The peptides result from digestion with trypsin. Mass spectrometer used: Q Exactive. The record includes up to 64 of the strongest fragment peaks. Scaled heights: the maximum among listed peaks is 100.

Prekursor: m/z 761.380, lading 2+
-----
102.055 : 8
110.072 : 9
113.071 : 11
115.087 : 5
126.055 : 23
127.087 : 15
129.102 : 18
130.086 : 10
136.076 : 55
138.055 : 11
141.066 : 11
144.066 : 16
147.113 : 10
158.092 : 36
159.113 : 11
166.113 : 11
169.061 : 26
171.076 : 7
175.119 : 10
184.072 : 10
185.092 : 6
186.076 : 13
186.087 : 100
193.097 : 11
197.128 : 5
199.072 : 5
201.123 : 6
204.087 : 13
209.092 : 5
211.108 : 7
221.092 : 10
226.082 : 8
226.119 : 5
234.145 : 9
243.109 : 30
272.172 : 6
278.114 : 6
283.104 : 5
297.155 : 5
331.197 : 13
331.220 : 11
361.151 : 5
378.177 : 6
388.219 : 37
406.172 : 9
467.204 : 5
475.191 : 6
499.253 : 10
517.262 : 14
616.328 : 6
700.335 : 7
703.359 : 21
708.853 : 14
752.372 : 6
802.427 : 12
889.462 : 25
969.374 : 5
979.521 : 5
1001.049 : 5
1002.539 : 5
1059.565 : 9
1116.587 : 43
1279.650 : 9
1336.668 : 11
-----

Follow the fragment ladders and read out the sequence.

The neutral mass is 1520.745 Da for the 2+ precursor at m/z 761.380.

y-ion series, C-terminus onward, starting at 19.018 (water plus a proton):
y1 147.113: +128.095 = K
y2 234.145: +87.032 = S
y3 331.197: +97.052 = P
y4 388.219: +57.022 = G
y5 517.262: +129.043 = E
y6 616.328: +99.066 = V
y7 703.359: +87.031 = S
y8 802.427: +99.068 = V
y9 889.462: +87.035 = S
y10 1002.539: +113.077 = L/I
y11 1059.565: +57.026 = G
y12 1116.587: +57.022 = G
y13 1279.650: +163.063 = Y
y14 1336.668: +57.018 = G
Step from the last y ion to MH+: 185.08 = a mass that would fit A + N, or G + Q

b series, N-terminal residue first, counted from a proton (1.007):
b2 186.087: +185.080 = a mass that would fit A + N, or G + Q
b3 243.109: +57.022 = G
b4 406.172: +163.063 = Y

Partial sequence: [185.080]GYGGLSVSVEGPSK. L stands for leucine or isoleucine, which have the same mass.

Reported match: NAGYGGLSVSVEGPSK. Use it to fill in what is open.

185.080 = NA (calculated 185.080)
Its calculated mass is 1520.747 Da, and the precursor gives 1520.745.

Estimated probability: 99%
Identified fragments:
| m/z | ion |
|---|---|
| 147.113 | y1 |
| 234.145 | y2 |
| 331.197 | y3 |
| 388.219 | y4 |
| 517.262 | y5 |
| 616.328 | y6 |
| 703.359 | y7 |
| 802.427 | y8 |
| 889.462 | y9 |
| 1002.539 | y10 |
| 1059.565 | y11 |
| 1116.587 | y12 |
| 1279.650 | y13 |
| 1336.668 | y14 |
| 186.087 | b2 |
| 243.109 | b3 |
| 406.172 | b4 |
| 129.102 | y1-H2O |
| 130.086 | y1-NH3 |
| 499.253 | y5-H2O |
| 169.061 | b2-NH3 |
| 226.082 | b3-NH3 |
| 158.092 | a2 |
| 378.177 | a4 |
| 752.372 | parent-H2O 2+ |
| 185.092 | int(PS) |
| 193.097 | int(GY-CO) |
| 201.123 | int(LS) |
| 221.092 | int(GY) |
| 278.114 | int(GYG) |
| 102.055 | Imm-E |
| 136.076 | Imm-Y |